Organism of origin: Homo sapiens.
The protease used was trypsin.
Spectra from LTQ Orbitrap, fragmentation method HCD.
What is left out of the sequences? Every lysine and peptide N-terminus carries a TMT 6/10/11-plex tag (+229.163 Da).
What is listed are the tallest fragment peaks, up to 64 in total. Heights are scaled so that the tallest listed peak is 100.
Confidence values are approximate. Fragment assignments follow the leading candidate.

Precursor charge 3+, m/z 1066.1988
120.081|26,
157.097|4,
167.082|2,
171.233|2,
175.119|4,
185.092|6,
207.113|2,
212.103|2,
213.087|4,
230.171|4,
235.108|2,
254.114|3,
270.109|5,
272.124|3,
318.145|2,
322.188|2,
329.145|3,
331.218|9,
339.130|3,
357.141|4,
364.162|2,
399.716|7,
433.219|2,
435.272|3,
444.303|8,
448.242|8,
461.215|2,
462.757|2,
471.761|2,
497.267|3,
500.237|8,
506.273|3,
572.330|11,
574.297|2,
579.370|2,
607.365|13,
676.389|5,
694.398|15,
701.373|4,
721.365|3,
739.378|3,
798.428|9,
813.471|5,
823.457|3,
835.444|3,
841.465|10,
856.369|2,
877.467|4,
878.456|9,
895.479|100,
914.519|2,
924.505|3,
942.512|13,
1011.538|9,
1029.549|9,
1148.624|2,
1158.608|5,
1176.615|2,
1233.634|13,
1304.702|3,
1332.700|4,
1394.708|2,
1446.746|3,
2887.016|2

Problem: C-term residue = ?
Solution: The residue is arginine (R).

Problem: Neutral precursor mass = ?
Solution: Taking the proton mass 1.00728 off the m/z and then multiplying by 3 gives 3195.575 Da.

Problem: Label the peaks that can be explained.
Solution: y1 (175.119), y2 (322.188), y3 (435.272), y4 (572.330), y5 (701.373), y6 (798.428), y6++ (399.716), y7 (895.479), y7++ (448.242), y12 (1394.708), b1 (331.218), b2 (444.303), b3 (607.365), b4 (694.398), b5 (841.465), b6 (942.512), b7 (1029.549), b8 (1176.615), b9 (1233.634), b10 (1332.700), b11 (1446.746), y7-H2O (877.467), y7-NH3 (878.456), b4-H2O (676.389), b5-H2O (823.457), b6-H2O (924.505), b7-H2O (1011.538), b8-H2O (1158.608), a3 (579.370), a5 (813.471), a6 (914.519), a8 (1148.624), a10 (1304.702), int GV (157.097), int SP-H2O (167.082), int SP (185.092), int SF-CO (207.113), int NP (212.103), int PD (213.087), int SF (235.108), int SPS-H2O (254.114), int PDG (270.109), int SPS (272.124), int GSPS (329.145), int PDGS (357.141), int PEH (364.162), int PPEH (461.215), int PSSLD (500.237), int PPEHL (574.297), int PPEHLF (721.365), immonium F (120.081), whole tag (230.171)

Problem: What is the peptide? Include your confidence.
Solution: TLYSFTSFGVNPDGSPSSLDPPEHLFR
Confidence: 0.99

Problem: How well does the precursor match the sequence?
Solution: The error is +0.9 ppm relative to the theoretical m/z of 1066.1978.